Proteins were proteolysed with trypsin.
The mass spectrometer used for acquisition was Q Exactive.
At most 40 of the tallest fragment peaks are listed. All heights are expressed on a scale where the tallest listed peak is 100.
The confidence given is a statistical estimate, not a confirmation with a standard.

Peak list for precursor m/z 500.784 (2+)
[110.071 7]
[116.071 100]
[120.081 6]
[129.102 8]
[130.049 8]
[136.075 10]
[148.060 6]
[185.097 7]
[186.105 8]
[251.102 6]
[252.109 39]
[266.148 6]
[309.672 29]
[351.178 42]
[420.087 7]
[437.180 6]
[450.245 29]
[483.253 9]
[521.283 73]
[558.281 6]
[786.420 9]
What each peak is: 116.07: y1 +P, 252.11: b2 +NH, 351.18: b3 +V, 450.25: b4 +V, 521.28: b5 +A, 309.67: b6^2 +P, 786.42: b8 +PA, 266.15: internal-APP, 110.07: Imm-H
Likeliest peptide: NHVVAPPAVP (confidence 0.99)
Termini: one end was not made by the enzyme